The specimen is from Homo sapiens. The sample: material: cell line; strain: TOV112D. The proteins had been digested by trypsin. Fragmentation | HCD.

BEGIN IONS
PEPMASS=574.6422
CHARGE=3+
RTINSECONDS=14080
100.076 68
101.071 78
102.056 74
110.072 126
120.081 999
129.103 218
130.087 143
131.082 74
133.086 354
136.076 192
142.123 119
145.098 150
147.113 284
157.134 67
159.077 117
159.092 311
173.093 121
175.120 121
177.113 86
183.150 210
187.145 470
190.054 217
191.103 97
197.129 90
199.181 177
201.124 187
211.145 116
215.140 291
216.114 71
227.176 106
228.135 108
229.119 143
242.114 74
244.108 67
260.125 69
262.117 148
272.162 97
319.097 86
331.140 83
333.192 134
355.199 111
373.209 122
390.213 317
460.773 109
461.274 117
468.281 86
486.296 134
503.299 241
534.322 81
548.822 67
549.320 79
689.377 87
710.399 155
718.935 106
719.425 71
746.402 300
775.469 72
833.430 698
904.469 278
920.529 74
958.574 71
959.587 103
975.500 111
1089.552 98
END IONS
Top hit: LTSALFNAASGWLGWK [firm, 99%]
Mods: none
Elemental formula: C82H120N20O21
Theoretical neutral mass: 1720.8937 Da
Explained intensity: 61%
Bond coverage: 13 of 15
Protein's organism: Homo sapiens
Ion assignments:
immonium F 120.081
y1-H2O 129.103
y1-NH3 130.087
internal SA-CO 131.082
y1 147.113
internal SA 159.077
immonium W 159.092
a2 187.145
b2-H2O 197.129
b2 215.140
internal GW-CO 216.114
internal TSA-H2O 242.114
internal GW 244.108
internal TSA 260.125
internal FN 262.117
internal SAL 272.162
internal SGW 331.140
y2 333.192
b4-H2O 355.199
b4 373.209
y3 390.213
b5-H2O 468.281
b5 486.296
y4 503.299
y5 689.377
y6 746.402
y7 833.430
y8 904.469
y9 975.500
y10 1089.552